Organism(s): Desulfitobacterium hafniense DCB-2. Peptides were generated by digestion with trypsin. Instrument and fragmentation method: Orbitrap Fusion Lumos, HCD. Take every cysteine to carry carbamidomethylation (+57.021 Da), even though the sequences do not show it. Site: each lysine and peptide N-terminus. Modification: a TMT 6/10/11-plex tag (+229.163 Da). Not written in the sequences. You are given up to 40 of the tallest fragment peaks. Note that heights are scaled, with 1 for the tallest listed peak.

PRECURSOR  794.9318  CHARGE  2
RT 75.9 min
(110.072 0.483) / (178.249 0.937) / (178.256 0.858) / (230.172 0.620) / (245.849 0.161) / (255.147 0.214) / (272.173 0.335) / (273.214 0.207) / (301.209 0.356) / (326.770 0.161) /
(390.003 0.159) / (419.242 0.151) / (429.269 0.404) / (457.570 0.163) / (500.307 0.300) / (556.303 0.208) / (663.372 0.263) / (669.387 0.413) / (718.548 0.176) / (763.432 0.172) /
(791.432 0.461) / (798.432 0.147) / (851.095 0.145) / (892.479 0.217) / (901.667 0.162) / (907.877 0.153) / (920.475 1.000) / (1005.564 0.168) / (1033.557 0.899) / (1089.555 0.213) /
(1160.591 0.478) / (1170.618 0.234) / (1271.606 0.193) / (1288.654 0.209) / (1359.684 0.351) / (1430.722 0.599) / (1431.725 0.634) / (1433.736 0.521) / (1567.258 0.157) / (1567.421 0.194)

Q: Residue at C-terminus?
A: R (arginine).

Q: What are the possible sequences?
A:
1) AQAYQEIHFPR (firm)

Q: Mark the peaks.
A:
Imm-H: 110.072
whole tag: 230.172
y2-NH3: 255.147
y2: 272.173
a1: 273.214
b1: 301.209
y3: 419.242
b2: 429.269
b3: 500.307
y4: 556.303
b4: 663.372
y5: 669.387
a5: 763.432
b5: 791.432
y6: 798.432
a6: 892.479
b6: 920.475
a7: 1005.564
b7: 1033.557
y8: 1089.555
y9: 1160.591
b8: 1170.618
y10: 1288.654

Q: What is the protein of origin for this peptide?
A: ATP-dependent DNA helicase RecG (Dhaf_3834, B8FS62), residues 322 to 332.